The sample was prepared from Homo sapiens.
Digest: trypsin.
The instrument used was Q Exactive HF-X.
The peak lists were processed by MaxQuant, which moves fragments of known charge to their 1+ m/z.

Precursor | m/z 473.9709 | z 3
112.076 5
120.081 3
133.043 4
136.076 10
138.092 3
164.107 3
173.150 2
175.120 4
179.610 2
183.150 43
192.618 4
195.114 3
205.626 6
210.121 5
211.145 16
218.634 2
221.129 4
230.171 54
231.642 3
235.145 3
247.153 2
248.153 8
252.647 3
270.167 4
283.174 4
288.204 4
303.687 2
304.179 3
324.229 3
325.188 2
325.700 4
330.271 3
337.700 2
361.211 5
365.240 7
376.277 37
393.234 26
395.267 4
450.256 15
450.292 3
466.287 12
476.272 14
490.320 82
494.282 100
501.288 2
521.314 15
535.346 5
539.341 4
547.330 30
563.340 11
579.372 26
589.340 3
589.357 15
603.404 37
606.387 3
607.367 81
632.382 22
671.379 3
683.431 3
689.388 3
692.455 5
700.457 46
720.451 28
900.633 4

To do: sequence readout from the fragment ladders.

Precursor m/z 473.9709 at 3+ works out to 1418.891 Da neutral mass.

Starting from water plus a proton (19.018), the y series reads from the C-terminus:
y1 376.277: +357.259 = K(+229.16)
y2 490.320: +114.043 = N
y3 603.404: +113.084 = L/I
y4 700.457: +97.053 = P
Gap between the last y ion and the whole peptide (MH+): 719.44 = a gap of unknown composition

Starting from a proton (1.007), the b series reads from the N-terminus:
b1 393.234: +392.227 = Y with the terminal +229.16
b2 494.282: +101.048 = T
b3 607.367: +113.085 = L/I
b4 720.451: +113.084 = L/I

The assignment is (tmt)-YTIIPLNK(tmt), and calculation gives its mass as 1418.890 Da. The ladders do not distinguish L from I.

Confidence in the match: very high, 99%
Explained peaks:
136.076 Y immonium
183.150 int(IP-CO)
211.145 int(IP)
230.171 whole tag
324.229 int(IIP)
325.188 int(PLN)
365.240 a1
376.277 y1
393.234 b1
466.287 a2
476.272 b2-H2O
490.320 y2
494.282 b2
579.372 a3
589.357 b3-H2O
603.404 y3
607.367 b3
683.431 y4-NH3
692.455 a4
700.457 y4
720.451 b4